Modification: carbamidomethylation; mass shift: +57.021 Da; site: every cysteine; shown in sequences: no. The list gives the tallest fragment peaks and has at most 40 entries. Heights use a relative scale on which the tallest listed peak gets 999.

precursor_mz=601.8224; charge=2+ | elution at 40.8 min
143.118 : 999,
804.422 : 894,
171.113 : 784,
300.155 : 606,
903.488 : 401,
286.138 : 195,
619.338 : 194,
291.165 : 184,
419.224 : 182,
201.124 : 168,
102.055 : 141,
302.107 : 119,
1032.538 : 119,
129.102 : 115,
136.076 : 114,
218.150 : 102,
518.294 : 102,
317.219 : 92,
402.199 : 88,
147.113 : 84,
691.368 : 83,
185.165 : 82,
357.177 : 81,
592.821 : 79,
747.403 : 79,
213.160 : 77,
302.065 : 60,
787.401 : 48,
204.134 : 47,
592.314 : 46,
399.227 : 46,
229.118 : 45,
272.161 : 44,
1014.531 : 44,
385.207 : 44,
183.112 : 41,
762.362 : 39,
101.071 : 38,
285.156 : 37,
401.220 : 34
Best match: GLEVGQTVQSGK - 99%
Chemical formula: C50H87N15O19; Calculated mass: 1201.6303 Da; Bonds covered: 10 of 11; Source protein: Large ribosomal subunit protein uL2 (rplB, A0A3S6QN24); Residues: 109-120; Neutral mass: 1201.630 Da
Identified fragments: Q immonium at 101.071; E immonium at 102.055; y1-H2O+ at 129.102; a2+ at 143.118; y1+ at 147.113; b2+ at 171.113; internal TV-H2O at 183.112; internal TV at 201.124; y2+ at 204.134; internal EV at 229.118; a3+ at 272.161; internal VGQ at 285.156; internal EVG at 286.138; y3+ at 291.165; b3+ at 300.155; b4+ at 399.227; y4-H2O+ at 401.220; y4-NH3+ at 402.199; y4+ at 419.224; y5+ at 518.294; prec-H2O++ at 592.821; y6+ at 619.338; y7+ at 747.403; y8-NH3+ at 787.401; y8+ at 804.422; y9+ at 903.488; y10-H2O+ at 1014.531; y10+ at 1032.538

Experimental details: Experimental condition: organism: Liquorilactobacillus hordei; strain: TMW 1.1822; material: whole culture cells; treatment: none (single culture); time: 10 hour; medium: water kefir medium. The protease here was trypsin. Spectra from Q Exactive HF, fragmentation method HCD.